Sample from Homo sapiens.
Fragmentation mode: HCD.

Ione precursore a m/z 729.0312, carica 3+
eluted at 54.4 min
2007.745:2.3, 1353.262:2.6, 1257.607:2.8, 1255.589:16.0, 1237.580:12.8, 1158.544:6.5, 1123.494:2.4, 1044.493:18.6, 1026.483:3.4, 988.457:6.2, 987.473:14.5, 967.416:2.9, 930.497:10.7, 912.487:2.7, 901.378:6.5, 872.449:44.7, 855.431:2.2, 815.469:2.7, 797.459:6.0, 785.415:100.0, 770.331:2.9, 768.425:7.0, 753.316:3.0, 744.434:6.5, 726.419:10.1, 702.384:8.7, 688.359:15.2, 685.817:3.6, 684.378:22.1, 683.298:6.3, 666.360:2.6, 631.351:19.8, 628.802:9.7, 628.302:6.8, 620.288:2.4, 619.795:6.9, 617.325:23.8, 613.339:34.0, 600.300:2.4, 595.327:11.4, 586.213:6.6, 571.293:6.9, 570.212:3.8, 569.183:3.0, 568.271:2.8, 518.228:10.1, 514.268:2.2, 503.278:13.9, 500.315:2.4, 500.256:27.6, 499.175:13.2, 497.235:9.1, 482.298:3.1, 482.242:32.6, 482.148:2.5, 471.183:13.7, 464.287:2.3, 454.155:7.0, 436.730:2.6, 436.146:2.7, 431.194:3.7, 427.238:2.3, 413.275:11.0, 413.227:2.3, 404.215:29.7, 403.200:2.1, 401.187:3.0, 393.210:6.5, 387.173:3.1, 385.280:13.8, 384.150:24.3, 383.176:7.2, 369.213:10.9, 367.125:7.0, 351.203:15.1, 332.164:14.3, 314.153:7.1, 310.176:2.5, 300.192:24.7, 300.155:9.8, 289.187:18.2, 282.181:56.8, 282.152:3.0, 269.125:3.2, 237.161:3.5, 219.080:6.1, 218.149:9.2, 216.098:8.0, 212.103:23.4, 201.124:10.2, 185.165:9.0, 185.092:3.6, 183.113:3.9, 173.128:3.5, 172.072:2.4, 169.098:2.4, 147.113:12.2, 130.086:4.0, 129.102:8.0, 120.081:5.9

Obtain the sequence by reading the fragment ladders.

Precursor record: m/z 729.0312 | charge 3+ | neutral mass 2184.072 Da.

y series | from C-terminus | start H2O + H+ (19.018):
y1 147.113: +128.095 = K
y2 218.149: +71.036 = A
y3 289.187: +71.038 = A
y4 404.215: +115.028 = D
y5 503.278: +99.063 = V
y6 617.325: +114.047 = N
y7 688.359: +71.034 = A
y8 785.415: +97.056 = P
y9 872.449: +87.034 = S
y10 987.473: +115.024 = D
y11 1044.493: +57.020 = G
y12 1158.544: +114.051 = N
y13 1255.589: +97.045 = P
Last y -> MH+ (whole peptide): 929.49 = a stretch of undetermined residues

b ions read from the N-terminal end; the starting point is a proton (1.007):
b2 201.124: +200.117 = a gap, perhaps L/I + S, or T + V
b3 300.192: +99.068 = V
b4 413.275: +113.083 = L/I
b6 631.351: +218.076 = a gap, perhaps A + M(+15.99), or M + S
b7 744.434: +113.083 = L/I
b8 815.469: +71.035 = A
b9 930.497: +115.028 = D

Combined: [200.117 Da]VL[218.076 Da]LADPNGDSPANVDAAK. These steps give only the mass of each gap. I and L are not distinguished.

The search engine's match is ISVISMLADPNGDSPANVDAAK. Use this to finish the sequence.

200.117 = IS (calculated 200.116)
218.076 = SM (calculated 218.073)
Peptide mass: 2184.073 Da (calculated).

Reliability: secure
Peak assignments: 129.102 [y1-H2O], 130.086 [y1-NH3], 147.113 [y1], 169.098 [internal PA], 172.072 [internal NG], 173.128 [a2], 183.113 [b2-H2O], 185.092 [internal SP], 201.124 [b2], 212.103 [internal PN], 218.149 [y2], 219.080 [internal SM], 269.125 [internal PNG], 282.181 [b3-H2O], 289.187 [y3], 300.155 [internal LAD], 300.192 [b3], 314.153 [internal ISM-H2O], 332.164 [internal ISM], 384.150 [internal DPNG], 385.280 [a4], 393.210 [y8^2], 403.200 [internal SMLA], 404.215 [y4], 413.275 [b4], 431.194 [internal MLAD], 436.730 [y9^2], 471.183 [internal PNGDS], 482.298 [b5-H2O], 497.235 [internal PANVD], 503.278 [y5], 568.271 [internal PANVDA], 600.300 [y6-NH3], 613.339 [b6-H2O], 617.325 [y6], 628.302 [y13^2], 628.802 [y13^2+i], 631.351 [b6], 685.817 [y14^2], 688.359 [y7], 726.419 [b7-H2O], 744.434 [b7], 785.415 [y8], 797.459 [b8-H2O], 815.469 [b8], 855.431 [y9-NH3], 872.449 [y9], 912.487 [b9-H2O], 930.497 [b9], 987.473 [y10], 1026.483 [y11-H2O], 1044.493 [y11], 1158.544 [y12], 1237.580 [y13-H2O], 1255.589 [y13]